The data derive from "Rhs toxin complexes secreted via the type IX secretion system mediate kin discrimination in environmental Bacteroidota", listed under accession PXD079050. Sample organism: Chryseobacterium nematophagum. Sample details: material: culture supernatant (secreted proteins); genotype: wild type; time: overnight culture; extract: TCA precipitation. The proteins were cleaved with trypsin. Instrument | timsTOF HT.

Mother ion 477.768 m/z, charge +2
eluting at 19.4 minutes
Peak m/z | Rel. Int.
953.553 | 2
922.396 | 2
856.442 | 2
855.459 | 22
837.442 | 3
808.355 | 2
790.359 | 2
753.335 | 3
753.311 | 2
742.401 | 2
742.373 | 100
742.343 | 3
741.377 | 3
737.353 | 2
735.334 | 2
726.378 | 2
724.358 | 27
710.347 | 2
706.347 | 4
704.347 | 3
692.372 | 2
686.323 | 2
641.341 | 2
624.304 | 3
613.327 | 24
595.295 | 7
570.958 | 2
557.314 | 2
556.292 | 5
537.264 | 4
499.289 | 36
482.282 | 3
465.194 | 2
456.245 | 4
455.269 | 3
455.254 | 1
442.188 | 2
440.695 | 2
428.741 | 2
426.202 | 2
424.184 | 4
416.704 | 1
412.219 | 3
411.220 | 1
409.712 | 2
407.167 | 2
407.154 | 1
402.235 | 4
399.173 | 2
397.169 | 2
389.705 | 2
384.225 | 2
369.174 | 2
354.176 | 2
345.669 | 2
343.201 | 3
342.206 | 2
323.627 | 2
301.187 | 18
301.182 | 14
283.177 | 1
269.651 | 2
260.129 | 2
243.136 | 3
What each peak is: 243.136 is int. IE, 283.177 is y3-H2O, 301.187 is y3, 342.206 is b3, 384.225 is y4-H2O, 402.235 is y4, 456.245 is b4, 499.289 is y5, 613.327 is y6, 724.358 is y7-H2O, 742.373 is y7, 837.442 is y8-H2O, 855.459 is y8
Proposed peptides:
* VIENPTPGK	0.99
Modifications: none | Molecular formula: C42H71N11O14 | Theoretical neutral mass: 953.5182 Da | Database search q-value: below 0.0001